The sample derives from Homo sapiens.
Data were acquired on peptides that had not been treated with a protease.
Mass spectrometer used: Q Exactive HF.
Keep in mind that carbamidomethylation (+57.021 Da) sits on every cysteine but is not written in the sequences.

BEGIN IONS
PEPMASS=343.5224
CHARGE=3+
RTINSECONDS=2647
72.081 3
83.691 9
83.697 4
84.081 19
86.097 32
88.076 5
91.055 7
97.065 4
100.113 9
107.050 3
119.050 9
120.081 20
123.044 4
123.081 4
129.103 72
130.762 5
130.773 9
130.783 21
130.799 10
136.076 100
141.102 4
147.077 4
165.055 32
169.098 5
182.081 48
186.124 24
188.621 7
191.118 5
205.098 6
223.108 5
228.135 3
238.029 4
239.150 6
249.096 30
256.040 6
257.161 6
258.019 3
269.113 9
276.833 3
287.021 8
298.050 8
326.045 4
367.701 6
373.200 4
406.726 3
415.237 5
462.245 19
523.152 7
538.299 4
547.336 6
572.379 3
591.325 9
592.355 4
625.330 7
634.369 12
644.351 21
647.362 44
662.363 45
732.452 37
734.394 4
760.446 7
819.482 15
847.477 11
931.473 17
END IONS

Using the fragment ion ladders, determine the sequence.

For the precursor at m/z 343.5224 in charge state 3+, the neutral mass is 1027.545 Da.

Start at 19.018 (water plus a proton) and follow the y series from the C-terminus:
y1 182.081: +163.063 = Y
y2 269.113: +87.032 = S
y4 538.299: +269.186 = a gap that could be L/I + R
y5 625.330: +87.031 = S
From the last y ion up to MH+: 403.22 = residues not identified by this step

b ions read from the N-terminal end; the starting point is a proton (1.007):
b2 186.124: +185.117 = a gap that could be G + K
b3 257.161: +71.037 = A
b? 647.362: +390.201 = residues not identified by this step
b? 760.446: +113.084 = L/I
b? 847.477: +87.031 = S
End of the b ladder to MH+ - H2O: 163.07 = Y

Joining the ladders at b 257.161 and y 625.330: 147.07 = F
Joining the ladders at b 647.362 and y 538.299: 156.10 = R

Reading, N- to C-terminus: (185.117 Da)AFSRLSY (unresolved stretches are given as masses). Read L as L or I.

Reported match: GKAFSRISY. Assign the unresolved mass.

- GK: calculated 185.116, observed 185.117
The whole peptide comes to 1027.545 Da, against 1027.545 measured.

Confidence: high, 90%
What each peak is: K-NH3 immonium 84.081 | L/I immonium 86.097 | b3-H2O^2+ 120.081 | Y immonium 136.076 | b2-NH3 169.098 | y1 182.081 | b2 186.124 | b3-H2O 239.150 | b3 257.161 | y2 269.113 | b8-H2O^2+ 415.237 | internal AFSR 462.245 | y4 538.299 | y5 625.330 | b6 647.362 | a7 732.452 | b7 760.446 | a8 819.482 | b8 847.477